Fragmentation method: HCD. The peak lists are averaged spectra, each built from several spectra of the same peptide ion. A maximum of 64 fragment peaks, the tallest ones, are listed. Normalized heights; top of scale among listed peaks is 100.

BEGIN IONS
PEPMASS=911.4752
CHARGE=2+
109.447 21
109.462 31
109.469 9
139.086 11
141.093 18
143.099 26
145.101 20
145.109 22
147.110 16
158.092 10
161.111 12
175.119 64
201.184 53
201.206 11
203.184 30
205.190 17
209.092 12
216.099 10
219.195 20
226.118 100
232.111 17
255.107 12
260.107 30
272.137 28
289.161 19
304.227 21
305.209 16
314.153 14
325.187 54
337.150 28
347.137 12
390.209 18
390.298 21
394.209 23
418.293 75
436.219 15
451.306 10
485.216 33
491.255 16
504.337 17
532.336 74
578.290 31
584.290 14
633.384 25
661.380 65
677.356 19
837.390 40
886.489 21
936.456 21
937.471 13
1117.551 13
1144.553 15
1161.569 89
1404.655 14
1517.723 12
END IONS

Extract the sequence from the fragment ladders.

The uncharged mass of the precursor at m/z 911.4752 (2+) is 1820.936 Da.

y ions read from the C-terminal end; the starting point is water plus a proton (19.018):
y1 175.119: +156.101 = R
y2 289.161: +114.042 = N
y3 390.209: +101.048 = T
y4 491.255: +101.046 = T
y5 578.290: +87.035 = S
y6 677.356: +99.066 = V
y(n) 837.390: +160.034 = a gap that may be C + G (this step gives no order)
y(n) 936.456: +99.066 = V
y(n) 1161.569: +225.113 = a gap that may be P + Q (this step gives no order)
y(n) 1404.655: +243.086 = a gap that may be D + Q, or E + N, or G + W (this step gives no order)
Between the last y ion and the whole peptide (MH+): 417.29 = L/I with the terminal +304.21

Start at 1.007 (a proton) and follow the b series from the N-terminus:
b1 418.293: +417.286 = L/I with the terminal +304.21
b2 532.336: +114.043 = N
b3 661.380: +129.044 = E
b5 886.489: +225.109 = a gap that may be P + Q (this step gives no order)

What the steps support is [iTRAQ8plex]-LNE<gap 225.109>V<gap 160.034>VSTTNR; they leave the rest open. I and L are not distinguished.

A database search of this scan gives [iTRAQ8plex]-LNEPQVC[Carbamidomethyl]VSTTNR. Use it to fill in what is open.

225.109 = PQ (calculated 225.111)
160.034 = C[Carbamidomethyl] (calculated 160.031)
The peptide's calculated mass is 1820.936 Da.

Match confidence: 0.99
Peak identities: int. PQ (226.12) | y10 (1161.57) | b1 (418.29) | b2 (532.34) | b3 (661.38) | y1 (175.12) | int. PQV (325.19) | y7 (837.39) | int. PQVC[Carbamidomethyl] (485.22) | y5 (578.29) | int. VC[Carbamidomethyl] (260.11) | y2-NH3 (272.14) | a3 (633.38) | a1 (390.30) | y8 (936.46) | b5 (886.49) | y6 (677.36) | y2 (289.16) | y3 (390.21) | a2 (504.34) | int. VC[Carbamidomethyl]-CO (232.11) | whole tag (305.21) | y4 (491.26) | y10-NH3 (1144.55) | y12 (1404.66) | int. PQVC[Carbamidomethyl]V (584.29) | y8 isotope (937.47) | int. C[Carbamidomethyl]VS (347.14) | y1-NH3 (158.09) | int. TN (216.10)